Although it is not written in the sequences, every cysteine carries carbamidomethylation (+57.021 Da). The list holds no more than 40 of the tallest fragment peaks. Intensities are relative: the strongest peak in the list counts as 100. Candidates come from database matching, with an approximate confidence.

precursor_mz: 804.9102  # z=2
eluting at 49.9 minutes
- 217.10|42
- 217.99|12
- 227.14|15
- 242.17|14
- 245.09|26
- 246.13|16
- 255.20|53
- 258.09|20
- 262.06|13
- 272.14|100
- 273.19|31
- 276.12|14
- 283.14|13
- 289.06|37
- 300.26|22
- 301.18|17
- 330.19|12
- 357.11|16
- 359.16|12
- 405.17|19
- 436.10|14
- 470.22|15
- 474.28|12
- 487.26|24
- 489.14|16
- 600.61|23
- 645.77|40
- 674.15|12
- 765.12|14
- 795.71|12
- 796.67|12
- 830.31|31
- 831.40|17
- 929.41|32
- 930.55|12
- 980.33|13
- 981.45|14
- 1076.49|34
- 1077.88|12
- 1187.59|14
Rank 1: IMCQFVDDIQIVK
Assignment confidence: secure
Calculated mass: 1607.8051 Da | Cleavages seen: 7 of 12 | Source protein: GTP pyrophosphokinase YjbM (yjbM, O31611) | Location: 78-90 | Order not fixed by the main ion series: I1-M2, D7-I9, I11-K13
Peak labels: a2 (217.10), b2-H2O (227.14), b2 (245.09), y3 (359.16), b3 (405.17), y4-NH3 (470.22), y4 (487.26), parent-H2O++ (795.71), y7 (830.31), y7 isotope (831.40), y8 (929.41), y8 isotope (930.55), y9 (1076.49), y10-NH3 (1187.59)

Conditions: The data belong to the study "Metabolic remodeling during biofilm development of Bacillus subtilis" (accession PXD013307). This one is from Bacillus subtilis subsp. subtilis NCIB 3610 = ATCC 6051 = DSM 10. Conditions of this sample: strain: NCIB 3610; material: pellicle biofilm cells; time: 28 h. The protease here was trypsin. The method of fragmentation was HCD. Fragments were measured at unit resolution, so match them within 0.5 m/z.